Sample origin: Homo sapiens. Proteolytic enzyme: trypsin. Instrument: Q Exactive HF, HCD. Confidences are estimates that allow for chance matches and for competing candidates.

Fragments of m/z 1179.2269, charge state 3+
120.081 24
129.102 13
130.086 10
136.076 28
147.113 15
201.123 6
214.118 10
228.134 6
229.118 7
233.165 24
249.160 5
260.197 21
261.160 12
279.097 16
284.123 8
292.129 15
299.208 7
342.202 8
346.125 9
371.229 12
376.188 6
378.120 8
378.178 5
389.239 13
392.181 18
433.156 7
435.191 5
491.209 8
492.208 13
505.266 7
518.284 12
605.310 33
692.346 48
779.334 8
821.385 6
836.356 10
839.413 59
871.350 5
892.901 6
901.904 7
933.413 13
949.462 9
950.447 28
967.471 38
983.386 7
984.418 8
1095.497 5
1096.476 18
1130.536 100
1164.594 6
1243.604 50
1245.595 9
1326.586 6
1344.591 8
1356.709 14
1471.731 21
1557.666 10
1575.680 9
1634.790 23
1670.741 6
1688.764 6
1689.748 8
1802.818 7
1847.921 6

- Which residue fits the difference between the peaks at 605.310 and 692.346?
  gap=87.036; residue=serine (S); residue mass=87.032

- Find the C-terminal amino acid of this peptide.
  It is lysine (K).

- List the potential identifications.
  IFDDFGTHYFTSGSLGGVYDLLYQFSSEELK (prob. 99%)

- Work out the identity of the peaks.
  147.113 (y1), 260.197 (y2), 389.239 (y3), 518.284 (y4), 605.310 (y5), 692.346 (y6), 839.413 (y7), 967.471 (y8), 1130.536 (y9), 1243.604 (y10), 1356.709 (y11), 1471.731 (y12), 1634.790 (y13), 1847.921 (y16), 261.160 (b2), 376.188 (b3), 491.209 (b4), 933.413 (b8), 1096.476 (b9), 1344.591 (b11), 1575.680 (b14), 1688.764 (b15), 1802.818 (b17), 901.904 (b17++), 129.102 (y1-H2O), 130.086 (y1-NH3), 371.229 (y3-H2O), 949.462 (y8-H2O), 950.447 (y8-NH3), 1326.586 (b11-H2O), 1557.666 (b14-H2O), 779.334 (b14-H2O++), 1670.741 (b15-H2O), 892.901 (b17-H2O++), 233.165 (a2), 201.123 (internal SL), 214.118 (internal GGV), 228.134 (internal LGG), 229.118 (internal DL), 279.097 (internal YD), 292.129 (internal YQ), 342.202 (internal DLL), 346.125 (internal SEE), 392.181 (internal YDL), 433.156 (internal SSEE), 435.191 (internal GVYD), 505.266 (internal YDLL), 120.081 (immonium F), 136.076 (immonium Y)